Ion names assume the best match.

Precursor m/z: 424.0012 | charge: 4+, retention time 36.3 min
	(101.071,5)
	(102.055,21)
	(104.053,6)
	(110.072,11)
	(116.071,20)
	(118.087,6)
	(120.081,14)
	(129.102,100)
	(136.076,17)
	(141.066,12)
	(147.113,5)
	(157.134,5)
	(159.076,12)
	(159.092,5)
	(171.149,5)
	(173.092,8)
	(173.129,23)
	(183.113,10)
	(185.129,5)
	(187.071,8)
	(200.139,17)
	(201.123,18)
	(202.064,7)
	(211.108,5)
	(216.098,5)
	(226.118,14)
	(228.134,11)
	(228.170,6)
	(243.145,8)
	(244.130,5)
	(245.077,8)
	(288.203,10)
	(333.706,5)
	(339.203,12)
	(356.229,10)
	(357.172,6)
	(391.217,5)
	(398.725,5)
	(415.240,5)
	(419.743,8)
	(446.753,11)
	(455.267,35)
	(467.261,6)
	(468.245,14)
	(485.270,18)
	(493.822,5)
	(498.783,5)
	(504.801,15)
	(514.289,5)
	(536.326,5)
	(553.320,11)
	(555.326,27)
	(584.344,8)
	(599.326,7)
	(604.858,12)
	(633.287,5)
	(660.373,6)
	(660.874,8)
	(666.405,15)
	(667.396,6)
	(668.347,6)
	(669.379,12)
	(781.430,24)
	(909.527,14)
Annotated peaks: Imm-Q 101.071 | Imm-E 102.055 | Imm-H 110.072 | int VT-CO 173.129 | int VT-H2O 183.113 | int NL-CO 200.139 | int VT 201.123 | b2-NH3 226.118 | int NL 228.134 | int VK 228.170 | b2 243.145 | int KD 244.130 | y2 288.203 | y5²⁺ 333.706 | b3-NH3 339.203 | b3 356.229 | y6²⁺ 391.217 | parent-NH3⁴⁺ 419.743 | y7-NH3²⁺ 446.753 | y7²⁺ 455.267 | b4-H2O 467.261 | b4-NH3 468.245 | b4 485.270 | y8²⁺ 504.801 | b9²⁺ 514.289 | y4 553.320 | y9²⁺ 555.326 | b5 584.344 | y10²⁺ 604.858 | y11-H2O²⁺ 660.373 | y11-H2O²⁺ 13C 660.874 | y5 666.405 | y11²⁺ 669.379 | y6 781.430 | y7 909.527
Assignment: KNLEVTVKDLQHRL
Probability: 0.99
PTMs: none | Calculated mass: 1691.9683 Da | Precursor error: +4.4 ppm | Matched intensity: 59% | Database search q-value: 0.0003 | Order not fixed by the main ion series: K1-N2, Q11-H12, R13-L14

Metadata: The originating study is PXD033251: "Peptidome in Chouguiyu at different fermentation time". The origin of the sample is Siniperca chuatsi. Sample conditions: material: fermented fish (Chouguiyu); treatment: spontaneous fermentation; time: 8 days fermentation; extract: peptide extract (0.01 M HCl, ethanol deproteinised). The samples were not digested with a protease. The spectra come from Q Exactive HF, and fragmentation was by HCD.